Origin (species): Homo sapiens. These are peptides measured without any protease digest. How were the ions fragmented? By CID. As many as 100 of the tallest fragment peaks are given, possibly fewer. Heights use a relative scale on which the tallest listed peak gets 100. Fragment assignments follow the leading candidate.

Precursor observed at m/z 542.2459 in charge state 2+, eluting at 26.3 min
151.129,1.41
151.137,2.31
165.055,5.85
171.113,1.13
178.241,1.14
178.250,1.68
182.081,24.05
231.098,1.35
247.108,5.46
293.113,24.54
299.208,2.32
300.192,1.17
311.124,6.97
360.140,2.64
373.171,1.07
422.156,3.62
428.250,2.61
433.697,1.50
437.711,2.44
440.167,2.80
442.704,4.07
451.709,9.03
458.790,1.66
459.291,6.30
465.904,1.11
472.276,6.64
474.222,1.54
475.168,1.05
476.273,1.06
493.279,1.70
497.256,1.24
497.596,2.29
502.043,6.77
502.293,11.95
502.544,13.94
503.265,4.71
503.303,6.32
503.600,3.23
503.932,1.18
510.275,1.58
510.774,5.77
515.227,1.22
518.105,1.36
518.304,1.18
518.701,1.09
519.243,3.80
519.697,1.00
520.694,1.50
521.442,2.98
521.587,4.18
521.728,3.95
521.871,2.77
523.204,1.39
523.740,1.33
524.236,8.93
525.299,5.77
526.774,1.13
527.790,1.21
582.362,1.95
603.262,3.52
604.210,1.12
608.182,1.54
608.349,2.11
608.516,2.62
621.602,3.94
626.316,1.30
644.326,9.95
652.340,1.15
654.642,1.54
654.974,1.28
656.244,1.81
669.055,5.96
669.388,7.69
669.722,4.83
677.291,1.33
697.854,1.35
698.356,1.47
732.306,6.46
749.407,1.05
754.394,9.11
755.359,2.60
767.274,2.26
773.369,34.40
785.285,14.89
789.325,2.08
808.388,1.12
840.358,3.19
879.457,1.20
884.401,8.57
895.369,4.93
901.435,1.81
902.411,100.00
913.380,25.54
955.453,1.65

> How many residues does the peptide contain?
Length: 9 residues.

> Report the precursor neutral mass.
By the relation M = (m/z − 1.00728) × 2, M is 1082.477 Da.

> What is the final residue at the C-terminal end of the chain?
Tyrosine, written Y.

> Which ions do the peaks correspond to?
182.081 y1 +Y; 311.124 y2 +E; 440.167 y3 +E; 656.244 y5 +DT; 785.285 y6 +E; 913.380 y7 +K; 171.113 b2 +GI; 299.208 b3 +K; 428.250 b4 +E; 644.326 b6 +DT; 773.369 b7 +E; 902.411 b8 +E; 451.709 b8 2+; 293.113 y2-H2O; 422.156 y3-H2O; 523.204 y4-H2O; 767.274 y6-H2O; 895.369 y7-H2O; 626.316 b6-H2O; 755.359 b7-H2O; 884.401 b8-H2O; 442.704 b8-H2O 2+; 231.098 TE internal; 360.140 TEE internal; 373.171 KED internal; 474.222 KEDT internal; 475.168 EDTE internal

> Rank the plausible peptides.
GIKEDTEEY (0.99)

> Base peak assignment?
m/z 902.411 is b8: the first 8 residues (GIKEDTEE), charge 1+.

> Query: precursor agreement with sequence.
The mass error is +0.4 ppm, as the calculated m/z is 542.2457.